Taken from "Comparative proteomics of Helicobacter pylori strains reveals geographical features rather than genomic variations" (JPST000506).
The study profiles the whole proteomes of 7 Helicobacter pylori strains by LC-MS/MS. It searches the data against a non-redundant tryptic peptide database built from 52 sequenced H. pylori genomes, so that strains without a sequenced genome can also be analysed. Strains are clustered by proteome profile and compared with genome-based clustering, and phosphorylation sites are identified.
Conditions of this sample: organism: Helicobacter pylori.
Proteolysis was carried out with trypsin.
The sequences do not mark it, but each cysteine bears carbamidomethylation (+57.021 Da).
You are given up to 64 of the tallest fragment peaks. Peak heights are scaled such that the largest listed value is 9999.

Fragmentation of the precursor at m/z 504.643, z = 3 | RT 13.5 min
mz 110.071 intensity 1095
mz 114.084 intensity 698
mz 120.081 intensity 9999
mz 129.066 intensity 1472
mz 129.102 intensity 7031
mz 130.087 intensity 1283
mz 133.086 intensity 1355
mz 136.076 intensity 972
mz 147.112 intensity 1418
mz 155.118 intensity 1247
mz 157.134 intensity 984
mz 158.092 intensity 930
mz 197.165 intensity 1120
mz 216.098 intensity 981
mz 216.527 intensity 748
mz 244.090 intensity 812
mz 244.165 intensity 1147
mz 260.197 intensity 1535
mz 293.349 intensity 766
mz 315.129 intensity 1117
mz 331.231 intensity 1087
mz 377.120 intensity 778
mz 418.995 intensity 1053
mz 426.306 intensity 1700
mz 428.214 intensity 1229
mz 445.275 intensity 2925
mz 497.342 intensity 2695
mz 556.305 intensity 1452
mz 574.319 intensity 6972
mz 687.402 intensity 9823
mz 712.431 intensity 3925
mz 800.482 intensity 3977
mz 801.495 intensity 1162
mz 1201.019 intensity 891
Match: KIALASQLLENALK, probability 99%
Modifications: none; Monoisotopic mass: 1510.9083 Da; Backbone bonds with an ion: 9 of 13; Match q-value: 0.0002; Neutral mass: 1510.907 Da; Order taken from the database: K1-L4, S6-Q7
Assigned peaks: {"147.112": "y1", "260.197": "y2", "331.231": "y3", "445.275": "y4", "574.319": "y5", "687.402": "y6", "800.482": "y7", "426.306": "b4", "497.342": "b5", "712.431": "b7", "129.102": "y1-H2O", "130.087": "y1-NH3", "556.305": "y5-H2O", "216.098": "int(SQ)", "244.090": "int(EN)", "315.129": "int(ENA)", "428.214": "int(LENA)", "801.495": "y7 13C"}